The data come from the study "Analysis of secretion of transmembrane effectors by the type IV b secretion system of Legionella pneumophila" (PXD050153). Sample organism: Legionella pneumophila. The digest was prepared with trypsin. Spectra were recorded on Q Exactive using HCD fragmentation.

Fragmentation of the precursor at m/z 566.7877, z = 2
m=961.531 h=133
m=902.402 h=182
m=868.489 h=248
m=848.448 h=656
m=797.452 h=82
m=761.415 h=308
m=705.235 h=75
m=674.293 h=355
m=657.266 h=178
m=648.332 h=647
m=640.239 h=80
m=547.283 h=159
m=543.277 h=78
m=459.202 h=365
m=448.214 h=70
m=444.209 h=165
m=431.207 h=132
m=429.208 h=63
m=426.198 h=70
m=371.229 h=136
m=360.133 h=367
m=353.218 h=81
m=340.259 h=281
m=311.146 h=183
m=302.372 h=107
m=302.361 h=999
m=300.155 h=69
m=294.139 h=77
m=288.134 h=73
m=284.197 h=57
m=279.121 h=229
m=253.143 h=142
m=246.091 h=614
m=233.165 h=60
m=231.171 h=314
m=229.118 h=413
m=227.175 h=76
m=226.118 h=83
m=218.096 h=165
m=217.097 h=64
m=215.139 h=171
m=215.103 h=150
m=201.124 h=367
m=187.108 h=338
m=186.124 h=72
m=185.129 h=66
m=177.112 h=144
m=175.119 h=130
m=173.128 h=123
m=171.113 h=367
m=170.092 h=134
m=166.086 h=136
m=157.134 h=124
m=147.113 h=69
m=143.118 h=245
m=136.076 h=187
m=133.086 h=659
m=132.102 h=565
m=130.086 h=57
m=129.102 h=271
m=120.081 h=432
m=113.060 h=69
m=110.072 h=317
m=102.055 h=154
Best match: NMNVSGALDVL
Certainty: very strong, 99%
Molecular formula: C47H81N13O17S
Monoisotopic mass: 1131.5594 Da
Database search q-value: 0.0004
From protein: Large ribosomal subunit protein uL22 (rplV, Q5ZYN8)
Position in protein: 27-37
Peptide ends: one end was not made by the enzyme
Residues the ladder does not order: N1-M2, S5-A7, L8-D9
Interpreted peaks: 246.091 [b2] | 132.102 [y1] | 360.133 [b3] | 459.202 [b4] | 674.293 [b7] | 231.171 [y2] | 902.402 [b9] | 657.266 [b7-NH3] | 218.096 [a2] | 431.207 [a4] | 300.155 [ALD internal]